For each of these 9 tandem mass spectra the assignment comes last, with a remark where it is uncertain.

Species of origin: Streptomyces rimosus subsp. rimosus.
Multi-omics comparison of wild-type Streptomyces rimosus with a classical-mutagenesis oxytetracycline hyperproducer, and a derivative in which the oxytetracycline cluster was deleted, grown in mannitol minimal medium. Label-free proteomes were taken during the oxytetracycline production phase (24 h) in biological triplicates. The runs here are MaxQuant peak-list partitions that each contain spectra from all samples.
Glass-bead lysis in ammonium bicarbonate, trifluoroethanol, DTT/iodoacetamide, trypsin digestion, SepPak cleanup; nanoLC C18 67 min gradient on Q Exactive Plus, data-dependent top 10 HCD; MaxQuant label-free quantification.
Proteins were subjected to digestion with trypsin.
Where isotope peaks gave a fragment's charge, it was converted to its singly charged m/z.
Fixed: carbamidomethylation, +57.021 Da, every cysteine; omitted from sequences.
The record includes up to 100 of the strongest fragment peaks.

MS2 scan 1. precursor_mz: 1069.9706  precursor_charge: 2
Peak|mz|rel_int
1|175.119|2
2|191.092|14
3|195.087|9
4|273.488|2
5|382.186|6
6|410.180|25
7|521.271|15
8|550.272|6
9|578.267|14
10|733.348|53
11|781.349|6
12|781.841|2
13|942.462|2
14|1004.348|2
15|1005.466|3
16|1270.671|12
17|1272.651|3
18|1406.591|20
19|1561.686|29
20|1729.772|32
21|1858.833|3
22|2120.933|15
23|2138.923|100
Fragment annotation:
* 175.119 = y1
* 195.087 = b2
* 382.186 = a5
* 410.180 = b5
* 521.271 = y5
* 550.272 = a7
* 578.267 = b7
* 733.348 = y7
* 781.349 = y16++
* 1406.591 = b16
* 1561.686 = y16
* 1729.772 = y18
Likeliest peptide: HGSGAPAPGGESGTQDPDATSSR
Conf.: 0.90
Chemical formula: C84H131N29O37; Calculated mass: 2137.9261 Da

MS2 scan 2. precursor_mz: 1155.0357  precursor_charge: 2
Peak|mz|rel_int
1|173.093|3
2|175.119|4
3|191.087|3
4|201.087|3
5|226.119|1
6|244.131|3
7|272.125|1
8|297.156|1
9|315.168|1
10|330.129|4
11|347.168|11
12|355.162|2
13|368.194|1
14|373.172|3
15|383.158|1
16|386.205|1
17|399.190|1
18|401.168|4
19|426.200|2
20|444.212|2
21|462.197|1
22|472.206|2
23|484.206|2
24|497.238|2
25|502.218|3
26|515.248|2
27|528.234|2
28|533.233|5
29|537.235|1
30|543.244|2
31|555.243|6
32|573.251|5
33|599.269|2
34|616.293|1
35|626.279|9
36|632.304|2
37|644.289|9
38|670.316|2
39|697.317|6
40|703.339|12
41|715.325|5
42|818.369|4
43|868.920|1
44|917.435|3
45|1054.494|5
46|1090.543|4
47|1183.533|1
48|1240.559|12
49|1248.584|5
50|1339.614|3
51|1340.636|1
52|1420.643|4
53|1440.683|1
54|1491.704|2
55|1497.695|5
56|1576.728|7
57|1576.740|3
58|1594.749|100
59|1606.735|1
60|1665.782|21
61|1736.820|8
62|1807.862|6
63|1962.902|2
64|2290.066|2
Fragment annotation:
* 173.093 = b2
* 175.119 = y1
* 201.087 = AE internal
* 226.119 = b3-H2O
* 244.131 = b3
* 272.125 = AAE internal
* 297.156 = AAPG internal
* 315.168 = GTVG internal
* 330.129 = AEE internal
* 347.168 = y3
* 355.162 = b4-H2O
* 373.172 = b4
* 401.168 = AAEE internal
* 462.197 = y4
* 484.206 = b5-H2O
* 502.218 = b5
* 533.233 = y5
* 555.243 = b6-H2O
* 573.251 = b6
* 616.293 = a7
* 626.279 = b7-H2O
* 632.304 = y6
* 644.289 = b7
* 670.316 = y13++
* 697.317 = b8-H2O
* 703.339 = y7
* 715.325 = b8
* 818.369 = y8
* 868.920 = y18++
* 917.435 = y9
* 1054.494 = y10
* 1183.533 = y11
* 1240.559 = y12
* 1339.614 = y13
* 1440.683 = y14
* 1491.704 = b16
* 1497.695 = y15
* 1576.740 = y16-H2O
* 1594.749 = y16
* 1606.735 = b17
* 1665.782 = y17
* 1736.820 = y18
* 1807.862 = y19
* 1962.902 = b21
Likeliest peptide: TAAEEAAAPGTVGEHVDAVADGDR
Conf.: 0.99
Chemical formula: C94H149N29O39; Calculated mass: 2308.0567 Da

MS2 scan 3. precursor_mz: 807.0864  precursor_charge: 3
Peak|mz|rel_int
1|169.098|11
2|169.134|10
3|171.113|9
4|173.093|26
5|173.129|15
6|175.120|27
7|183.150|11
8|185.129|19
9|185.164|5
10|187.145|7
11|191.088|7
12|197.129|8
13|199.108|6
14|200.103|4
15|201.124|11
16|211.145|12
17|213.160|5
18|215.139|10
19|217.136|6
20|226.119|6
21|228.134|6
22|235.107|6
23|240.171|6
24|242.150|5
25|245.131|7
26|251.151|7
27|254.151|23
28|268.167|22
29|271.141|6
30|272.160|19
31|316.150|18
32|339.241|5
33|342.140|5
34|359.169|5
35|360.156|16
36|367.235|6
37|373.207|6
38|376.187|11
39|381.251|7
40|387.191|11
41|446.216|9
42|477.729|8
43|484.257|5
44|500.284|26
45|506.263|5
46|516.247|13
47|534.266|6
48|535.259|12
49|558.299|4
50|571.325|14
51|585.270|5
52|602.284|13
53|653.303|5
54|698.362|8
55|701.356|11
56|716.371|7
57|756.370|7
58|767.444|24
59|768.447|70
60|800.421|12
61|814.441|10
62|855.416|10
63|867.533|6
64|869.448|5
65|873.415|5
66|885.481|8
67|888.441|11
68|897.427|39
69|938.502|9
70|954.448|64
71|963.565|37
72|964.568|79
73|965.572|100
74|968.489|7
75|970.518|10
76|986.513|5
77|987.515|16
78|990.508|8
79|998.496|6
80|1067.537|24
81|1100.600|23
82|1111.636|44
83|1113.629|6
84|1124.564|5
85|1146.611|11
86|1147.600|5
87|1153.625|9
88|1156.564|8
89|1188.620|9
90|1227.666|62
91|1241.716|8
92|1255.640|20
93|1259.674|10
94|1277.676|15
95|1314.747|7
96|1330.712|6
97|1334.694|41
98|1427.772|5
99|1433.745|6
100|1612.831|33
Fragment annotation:
* 271.141 = b3
* 477.729 = y10++
* 534.266 = y11++
* 535.259 = y5
* 855.416 = b9-H2O
* 873.415 = b9
* 897.427 = y9
* 954.448 = y10
* 968.489 = b10-H2O
* 986.513 = b10
* 1067.537 = y11
* 1124.564 = b12-H2O
* 1259.674 = y13-H2O
* 1277.676 = y13
* 1334.694 = y14
* 1433.745 = y15
Likeliest peptide: VGNPFDAATLVGPLIGPGAHAAMDK
Conf.: 0.90
Chemical formula: C108H171N29O32S; Calculated mass: 2418.2366 Da

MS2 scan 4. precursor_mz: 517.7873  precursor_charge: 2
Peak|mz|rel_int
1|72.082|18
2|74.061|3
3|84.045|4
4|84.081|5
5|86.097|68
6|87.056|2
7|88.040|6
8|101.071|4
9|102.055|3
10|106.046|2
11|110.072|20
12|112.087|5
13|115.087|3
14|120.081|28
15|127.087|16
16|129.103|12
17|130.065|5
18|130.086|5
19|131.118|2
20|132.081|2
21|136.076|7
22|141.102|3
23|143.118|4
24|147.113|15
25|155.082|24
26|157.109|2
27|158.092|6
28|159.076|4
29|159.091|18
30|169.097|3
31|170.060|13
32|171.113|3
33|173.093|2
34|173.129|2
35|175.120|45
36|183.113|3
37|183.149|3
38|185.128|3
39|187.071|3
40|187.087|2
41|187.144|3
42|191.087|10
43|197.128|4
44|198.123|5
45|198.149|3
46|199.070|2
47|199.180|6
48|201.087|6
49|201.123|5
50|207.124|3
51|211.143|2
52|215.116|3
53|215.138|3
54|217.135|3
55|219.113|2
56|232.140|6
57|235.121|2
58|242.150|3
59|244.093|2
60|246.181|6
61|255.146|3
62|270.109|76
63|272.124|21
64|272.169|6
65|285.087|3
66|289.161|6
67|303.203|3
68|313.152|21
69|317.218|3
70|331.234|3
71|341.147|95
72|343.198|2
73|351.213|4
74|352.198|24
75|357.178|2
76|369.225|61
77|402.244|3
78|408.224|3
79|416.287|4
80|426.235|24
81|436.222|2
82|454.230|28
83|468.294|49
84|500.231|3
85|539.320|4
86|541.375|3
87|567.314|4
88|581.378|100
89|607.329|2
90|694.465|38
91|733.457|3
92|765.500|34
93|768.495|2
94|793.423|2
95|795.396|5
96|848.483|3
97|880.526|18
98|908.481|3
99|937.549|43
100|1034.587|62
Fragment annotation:
* 72.082 = V immonium
* 84.081 = K-NH3 immonium
* 86.097 = L/I immonium
* 88.040 = D immonium
* 120.081 = F immonium
* 129.103 = y1-H2O
* 130.086 = y1-NH3
* 147.113 = y1
* 159.091 = W immonium
* 246.181 = y2
* 303.203 = y3
* 416.287 = y4
* 733.457 = y7
* 848.483 = y8
Likeliest peptide: WDAFVLGVK
Conf.: 0.90
Chemical formula: C51H75N11O12; Calculated mass: 1033.5597 Da

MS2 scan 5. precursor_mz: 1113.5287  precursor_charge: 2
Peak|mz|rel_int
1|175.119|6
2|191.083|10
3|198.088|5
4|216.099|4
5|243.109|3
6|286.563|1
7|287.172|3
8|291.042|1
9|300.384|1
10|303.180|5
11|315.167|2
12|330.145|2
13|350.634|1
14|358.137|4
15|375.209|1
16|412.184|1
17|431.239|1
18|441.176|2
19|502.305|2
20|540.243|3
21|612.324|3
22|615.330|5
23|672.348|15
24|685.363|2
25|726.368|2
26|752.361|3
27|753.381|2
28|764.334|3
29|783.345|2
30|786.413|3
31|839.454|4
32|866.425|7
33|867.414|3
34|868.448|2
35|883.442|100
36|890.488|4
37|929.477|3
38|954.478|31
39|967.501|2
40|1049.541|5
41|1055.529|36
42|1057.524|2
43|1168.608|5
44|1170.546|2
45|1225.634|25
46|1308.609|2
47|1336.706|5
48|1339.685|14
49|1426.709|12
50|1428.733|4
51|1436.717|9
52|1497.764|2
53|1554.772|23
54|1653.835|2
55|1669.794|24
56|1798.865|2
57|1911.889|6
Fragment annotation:
* 175.119 = y1
* 198.088 = b3-H2O
* 216.099 = b3
* 243.109 = NQ internal
* 287.172 = a4
* 303.180 = y2
* 315.167 = b4
* 330.145 = GASN internal
* 358.137 = NQD internal
* 412.184 = b5-NH3
* 431.239 = y3
* 540.243 = b6-NH3
* 615.330 = y5
* 672.348 = y6
* 866.425 = y8-NH3
* 883.442 = y8
* 954.478 = y9
* 1055.529 = y10
* 1168.608 = y11
* 1225.634 = y12
* 1339.685 = y13
* 1426.709 = y14
* 1497.764 = y15
* 1554.772 = y16
* 1669.794 = y17
* 1911.889 = y19
Likeliest peptide: GSAVNQDGASNGLTAPNGPSQQR
Conf.: 0.99
Chemical formula: C88H144N32O36; Calculated mass: 2225.0421 Da

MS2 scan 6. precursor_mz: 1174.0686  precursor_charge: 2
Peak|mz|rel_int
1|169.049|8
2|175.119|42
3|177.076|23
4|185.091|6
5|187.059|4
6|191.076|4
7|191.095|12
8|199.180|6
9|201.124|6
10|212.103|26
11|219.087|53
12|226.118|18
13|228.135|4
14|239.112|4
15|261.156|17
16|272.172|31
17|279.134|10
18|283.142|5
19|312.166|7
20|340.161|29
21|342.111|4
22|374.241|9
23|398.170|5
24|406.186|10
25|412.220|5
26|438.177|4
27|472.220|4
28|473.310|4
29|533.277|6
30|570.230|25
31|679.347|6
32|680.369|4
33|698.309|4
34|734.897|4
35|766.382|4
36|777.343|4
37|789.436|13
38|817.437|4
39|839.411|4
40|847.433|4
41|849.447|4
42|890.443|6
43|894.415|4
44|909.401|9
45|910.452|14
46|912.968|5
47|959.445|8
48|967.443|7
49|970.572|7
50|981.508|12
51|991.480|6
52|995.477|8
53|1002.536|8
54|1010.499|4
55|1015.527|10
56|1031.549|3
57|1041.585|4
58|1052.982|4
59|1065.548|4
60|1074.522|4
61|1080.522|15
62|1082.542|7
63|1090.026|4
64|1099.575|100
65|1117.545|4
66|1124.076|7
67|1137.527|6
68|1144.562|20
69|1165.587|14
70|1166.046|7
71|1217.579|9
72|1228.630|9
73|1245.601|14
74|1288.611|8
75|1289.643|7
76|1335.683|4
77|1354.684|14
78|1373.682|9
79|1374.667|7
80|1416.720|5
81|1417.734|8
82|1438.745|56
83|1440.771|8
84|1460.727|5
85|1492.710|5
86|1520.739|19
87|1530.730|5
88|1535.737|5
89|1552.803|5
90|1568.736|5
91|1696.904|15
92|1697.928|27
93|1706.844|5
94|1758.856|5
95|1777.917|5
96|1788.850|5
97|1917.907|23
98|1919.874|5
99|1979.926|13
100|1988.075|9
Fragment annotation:
* 175.119 = y1
* 228.135 = b2
* 412.220 = b4-H2O
* 680.369 = y6
* 910.452 = y8
* 959.445 = y17++
* 981.508 = y9
* 1144.562 = y10
* 1245.601 = y11
* 1373.682 = y12
* 1520.739 = y13
* 1917.907 = y17
Likeliest peptide: LNTTPDGQFQTYATETGAYIR
Conf.: 0.99
Chemical formula: C103H155N27O36; Calculated mass: 2346.1128 Da

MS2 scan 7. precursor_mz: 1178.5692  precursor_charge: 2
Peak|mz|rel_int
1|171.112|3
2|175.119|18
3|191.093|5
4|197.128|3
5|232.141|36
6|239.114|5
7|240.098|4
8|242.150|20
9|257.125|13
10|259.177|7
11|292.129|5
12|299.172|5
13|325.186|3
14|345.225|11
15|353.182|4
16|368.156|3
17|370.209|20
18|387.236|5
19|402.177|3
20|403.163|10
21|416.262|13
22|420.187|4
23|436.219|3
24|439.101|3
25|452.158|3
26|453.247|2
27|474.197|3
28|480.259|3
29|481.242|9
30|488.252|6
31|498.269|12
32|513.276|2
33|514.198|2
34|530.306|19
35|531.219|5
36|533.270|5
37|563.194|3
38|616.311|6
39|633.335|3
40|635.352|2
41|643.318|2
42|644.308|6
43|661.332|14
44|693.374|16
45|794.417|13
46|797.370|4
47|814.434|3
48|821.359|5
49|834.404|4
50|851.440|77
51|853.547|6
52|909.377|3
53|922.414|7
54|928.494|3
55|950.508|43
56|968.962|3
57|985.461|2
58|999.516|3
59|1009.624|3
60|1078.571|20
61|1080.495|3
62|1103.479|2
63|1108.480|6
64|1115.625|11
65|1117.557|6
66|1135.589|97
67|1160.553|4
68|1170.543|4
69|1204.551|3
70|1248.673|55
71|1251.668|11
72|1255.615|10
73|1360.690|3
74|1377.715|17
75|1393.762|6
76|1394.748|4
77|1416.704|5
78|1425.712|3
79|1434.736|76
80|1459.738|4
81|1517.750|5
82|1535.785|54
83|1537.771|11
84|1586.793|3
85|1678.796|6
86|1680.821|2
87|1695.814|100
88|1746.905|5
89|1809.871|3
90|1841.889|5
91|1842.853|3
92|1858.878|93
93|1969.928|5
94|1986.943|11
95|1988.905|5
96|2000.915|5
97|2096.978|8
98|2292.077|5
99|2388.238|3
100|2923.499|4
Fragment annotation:
* 171.112 = GL internal
* 175.119 = y1
* 232.141 = y2
* 242.150 = b3
* 257.125 = QQ internal
* 292.129 = QY internal
* 299.172 = GLQ internal
* 345.225 = y3
* 353.182 = b4-NH3
* 370.209 = b4
* 416.262 = y4
* 420.187 = QQY internal
* 452.158 = QYC internal
* 480.259 = b5-H2O
* 481.242 = b5-NH3
* 498.269 = b5
* 513.276 = y5-NH3
* 530.306 = y5
* 533.270 = LQQY internal
* 633.335 = a6
* 643.318 = b6-H2O
* 644.308 = b6-NH3
* 661.332 = b6
* 693.374 = y6
* 794.417 = y7
* 821.359 = b7
* 851.440 = y8
* 922.414 = b8
* 950.508 = y9
* 985.461 = y18-NH3++
* 1078.571 = y10
* 1108.480 = b10
* 1135.589 = y11
* 1248.673 = y12
* 1360.690 = y13-NH3
* 1377.715 = y13
* 1434.736 = y14
* 1535.785 = y15
* 1678.796 = y16-NH3
* 1695.814 = y16
* 1858.878 = y17
* 1969.928 = y18-NH3
* 1986.943 = y18
* 2096.978 = y19-H2O
Likeliest peptide: AGLQQYCTGELGQVGTYNAIGR
Conf.: 0.99
Chemical formula: C100H158N30O34S; Calculated mass: 2355.1277 Da

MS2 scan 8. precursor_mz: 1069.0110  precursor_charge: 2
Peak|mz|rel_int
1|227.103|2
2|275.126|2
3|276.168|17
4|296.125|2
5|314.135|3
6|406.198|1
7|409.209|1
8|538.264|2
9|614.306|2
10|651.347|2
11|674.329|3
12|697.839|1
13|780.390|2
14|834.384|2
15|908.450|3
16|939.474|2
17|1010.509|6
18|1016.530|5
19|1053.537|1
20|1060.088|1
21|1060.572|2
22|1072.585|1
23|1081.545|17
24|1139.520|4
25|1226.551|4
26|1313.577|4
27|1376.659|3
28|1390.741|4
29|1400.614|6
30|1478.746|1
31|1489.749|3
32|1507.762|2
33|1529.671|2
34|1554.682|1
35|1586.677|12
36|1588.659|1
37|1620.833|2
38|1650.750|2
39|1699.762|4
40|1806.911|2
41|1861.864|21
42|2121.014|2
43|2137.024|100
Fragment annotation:
* 276.168 = y2
* 406.198 = b3
* 614.306 = y10-NH3++
* 674.329 = y5
* 1016.530 = y8
* 1861.864 = b16
* 2137.024 = p
Likeliest peptide: LYEMAMGPLDVSRPWDTR
Conf.: 0.60

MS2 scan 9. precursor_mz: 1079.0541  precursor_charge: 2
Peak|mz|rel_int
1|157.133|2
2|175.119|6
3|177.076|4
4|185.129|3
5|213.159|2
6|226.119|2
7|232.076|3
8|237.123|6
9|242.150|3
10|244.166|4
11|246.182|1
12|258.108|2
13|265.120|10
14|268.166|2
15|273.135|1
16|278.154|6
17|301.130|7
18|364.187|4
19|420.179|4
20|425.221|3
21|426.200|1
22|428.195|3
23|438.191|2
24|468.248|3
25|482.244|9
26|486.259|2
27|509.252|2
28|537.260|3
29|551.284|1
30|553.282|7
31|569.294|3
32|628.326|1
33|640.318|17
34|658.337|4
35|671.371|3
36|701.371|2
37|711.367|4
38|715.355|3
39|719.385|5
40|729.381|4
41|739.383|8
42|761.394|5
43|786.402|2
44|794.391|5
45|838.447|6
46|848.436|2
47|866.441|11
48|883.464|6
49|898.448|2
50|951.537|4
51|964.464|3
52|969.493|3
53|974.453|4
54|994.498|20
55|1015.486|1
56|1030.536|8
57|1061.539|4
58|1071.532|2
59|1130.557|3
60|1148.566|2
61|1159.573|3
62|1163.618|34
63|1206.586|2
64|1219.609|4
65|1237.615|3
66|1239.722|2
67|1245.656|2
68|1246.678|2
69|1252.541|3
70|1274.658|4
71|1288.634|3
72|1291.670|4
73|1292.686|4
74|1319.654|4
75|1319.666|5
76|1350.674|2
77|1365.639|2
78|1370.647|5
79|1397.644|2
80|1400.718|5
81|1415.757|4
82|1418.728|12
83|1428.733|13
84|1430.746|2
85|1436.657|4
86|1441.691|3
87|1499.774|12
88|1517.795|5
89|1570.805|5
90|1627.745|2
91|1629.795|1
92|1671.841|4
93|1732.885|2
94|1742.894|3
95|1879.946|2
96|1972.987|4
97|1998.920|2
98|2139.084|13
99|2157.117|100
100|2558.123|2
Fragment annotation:
* 157.133 = a2
* 185.129 = b2
* 213.159 = LV internal
* 226.119 = QP internal
* 268.166 = b3-H2O
* 278.154 = y2
* 425.221 = y3
* 468.248 = b5-H2O
* 482.244 = y4
* 486.259 = b5
* 553.282 = y5
* 569.294 = b6-H2O
* 640.318 = y6
* 658.337 = b7
* 711.367 = b8-H2O
* 729.381 = b8
* 739.383 = y7
* 838.447 = y8
* 848.436 = b9-H2O
* 866.441 = b9
* 951.537 = y9
* 994.498 = b10
* 1163.618 = y11
* 1206.586 = b12
* 1274.658 = y12-NH3
* 1291.670 = y12
* 1319.654 = b13
* 1400.718 = b14-H2O
* 1418.728 = b14
* 1428.733 = y13
* 1499.774 = y14
* 1517.795 = b15
* 1570.805 = y15
* 1671.841 = y16
* 1732.885 = b18
* 1742.894 = y17
* 1879.946 = b19
* 1972.987 = y19
* 2157.117 = p
Likeliest peptide: ALTEATAAHQPDLVVSAGFMK
Conf.: 0.99
Chemical formula: C95H153N25O30S; Calculated mass: 2156.0936 Da